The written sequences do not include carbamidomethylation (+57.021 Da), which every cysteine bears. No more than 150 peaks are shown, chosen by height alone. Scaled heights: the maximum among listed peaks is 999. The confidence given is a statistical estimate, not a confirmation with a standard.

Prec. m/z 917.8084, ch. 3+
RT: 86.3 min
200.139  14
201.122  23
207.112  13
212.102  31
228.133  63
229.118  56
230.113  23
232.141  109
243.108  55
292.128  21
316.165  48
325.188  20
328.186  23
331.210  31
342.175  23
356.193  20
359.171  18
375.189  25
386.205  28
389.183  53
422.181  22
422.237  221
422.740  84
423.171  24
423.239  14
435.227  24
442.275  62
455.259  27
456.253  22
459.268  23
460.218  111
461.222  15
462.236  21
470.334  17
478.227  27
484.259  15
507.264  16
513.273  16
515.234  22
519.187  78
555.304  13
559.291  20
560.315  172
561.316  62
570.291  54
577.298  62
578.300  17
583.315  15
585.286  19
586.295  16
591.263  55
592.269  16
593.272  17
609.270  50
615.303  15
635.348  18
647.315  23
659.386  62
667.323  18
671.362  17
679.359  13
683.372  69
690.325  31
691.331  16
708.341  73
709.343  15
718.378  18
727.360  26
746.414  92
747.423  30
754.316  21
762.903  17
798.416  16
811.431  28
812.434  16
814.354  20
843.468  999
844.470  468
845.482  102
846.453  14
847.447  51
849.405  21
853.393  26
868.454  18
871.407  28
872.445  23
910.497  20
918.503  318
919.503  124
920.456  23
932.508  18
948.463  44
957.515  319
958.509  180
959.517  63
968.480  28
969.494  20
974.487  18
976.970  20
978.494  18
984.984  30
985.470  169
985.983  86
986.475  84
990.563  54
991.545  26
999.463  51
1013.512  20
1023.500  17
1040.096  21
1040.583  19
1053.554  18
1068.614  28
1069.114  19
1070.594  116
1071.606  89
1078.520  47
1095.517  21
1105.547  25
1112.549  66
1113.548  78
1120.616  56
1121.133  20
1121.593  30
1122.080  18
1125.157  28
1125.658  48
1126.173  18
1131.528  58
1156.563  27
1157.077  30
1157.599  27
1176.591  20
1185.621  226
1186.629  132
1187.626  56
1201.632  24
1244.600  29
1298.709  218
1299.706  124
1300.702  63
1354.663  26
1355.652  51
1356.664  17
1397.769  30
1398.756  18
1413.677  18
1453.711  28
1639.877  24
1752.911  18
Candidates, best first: {"VSFTAAMYQLGGQVLDLNPSVTQVGR": "99%"}
Molecular formula: C121H195N33O38S
Error: -1.0 ppm
Backbone bonds with an ion: 18 of 25
Protein: Ornithine carbamoyltransferase (argF, Q55497)
Protein positions: 58-83
Taxon: Synechocystis sp.
Precursor neutral mass: 2750.403 Da
Residues whose order the peaks leave open: V1-T4, G11-Q13, G25-R26
Assignments: 200.139 internal QV-CO, 201.122 internal VT, 212.102 internal NP, 228.133 internal QV, 229.118 internal LD, 230.113 internal TQ, 232.141 y2+, 243.108 internal GGQ, 292.128 internal YQ, 316.165 b3-H2O+, 325.188 internal LNP, 328.186 internal VLD, 331.210 y3+, 342.175 internal GGQV, 356.193 internal QLGG, 386.205 internal TQVG, 422.237 y8++, 422.740 y8++ 13C, 423.171 internal MYQ, 423.239 y8++ 13C2, 435.227 b4+, 459.268 y4+, 462.236 internal YQLG, 559.291 b6-H2O+, 560.315 y5+, 561.316 y5+ 13C, 577.298 b6+, 578.300 b6+ 13C, 659.386 y6+, 690.325 b7-H2O+, 691.331 b7-H2O+ 13C, 708.341 b7+, 709.343 b7+ 13C, 746.414 y7+, 747.423 y7+ 13C, 811.431 y16-H2O++, 843.468 y8+, 844.470 y8+ 13C, 853.393 b8-H2O+, 871.407 b8+, 932.508 y18-NH3++, 957.515 y9+, 999.463 b9+, 1070.594 y10+, 1071.606 y10+ 13C, 1095.517 b10-NH3+, 1112.549 b10+, 1113.548 b10+ 13C, 1185.621 y11+, 1186.629 y11+ 13C, 1187.626 y11+ 13C2, 1298.709 y12+, 1299.706 y12+ 13C, 1300.702 y12+ 13C2, 1354.663 b13+, 1397.769 y13+, 1453.711 b14+, 1639.877 y16+

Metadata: This one is from Synechocystis sp. PCC 6803 substr. GT-S. The study aims to model the structure of the cyanobacterial phycobilisome core and its coupling to the photosystems. Isolated phycobilisome core preparations were cross-linked with an isotope-coded cross-linker, and the cross-links were identified by mass spectrometry. The cross-link restraints were combined with homology modeling. Cleavage enzyme: trypsin. Acquisition was done on Q Exactive HF.